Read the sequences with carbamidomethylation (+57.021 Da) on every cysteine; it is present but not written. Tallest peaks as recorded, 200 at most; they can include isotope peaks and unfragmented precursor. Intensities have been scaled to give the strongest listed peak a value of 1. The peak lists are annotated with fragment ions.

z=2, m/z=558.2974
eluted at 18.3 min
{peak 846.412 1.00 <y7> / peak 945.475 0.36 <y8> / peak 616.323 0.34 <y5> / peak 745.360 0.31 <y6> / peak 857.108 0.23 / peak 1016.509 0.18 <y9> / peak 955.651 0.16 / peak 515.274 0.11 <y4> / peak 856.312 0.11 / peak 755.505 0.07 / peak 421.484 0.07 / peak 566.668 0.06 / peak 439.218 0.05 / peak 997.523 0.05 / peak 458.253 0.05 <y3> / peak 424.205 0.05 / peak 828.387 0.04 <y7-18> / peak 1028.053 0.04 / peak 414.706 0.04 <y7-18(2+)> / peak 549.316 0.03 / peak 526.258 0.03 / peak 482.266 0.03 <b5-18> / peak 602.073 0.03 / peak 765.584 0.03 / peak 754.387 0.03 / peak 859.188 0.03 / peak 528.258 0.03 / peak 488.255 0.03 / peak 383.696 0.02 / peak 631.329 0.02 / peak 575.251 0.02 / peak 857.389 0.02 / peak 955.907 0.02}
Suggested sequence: VAVTETGWPR
Match probability: 99%
Not ruled out: none in contention
Elemental formula: C50H78N14O15
Share of listed intensity explained: 66%
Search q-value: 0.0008
Order not shown by the fragments: W8-R10

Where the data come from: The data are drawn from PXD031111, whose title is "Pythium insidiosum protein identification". Taxon: Pythium sp. PV So7. The study profiles the secreted/extracellular proteome (secretome) of the human and animal pathogenic oomycete Pythium insidiosum, strain Pi-S, a clinical isolate. Cell-free culture filtrates from cultures grown at ambient (25 °C) and body (37 °C) temperature were analysed in duplicate to find temperature-responsive secreted proteins. The sample: strain: Pi-S; material: cell-free culture filtrate; medium: Sabouraud dextrose broth; time: 7 days; treatment: 25 °C (ambient temperature). Peptides were produced with trypsin as the protease. The instrument used was Bruker Daltonics micrOTOF series.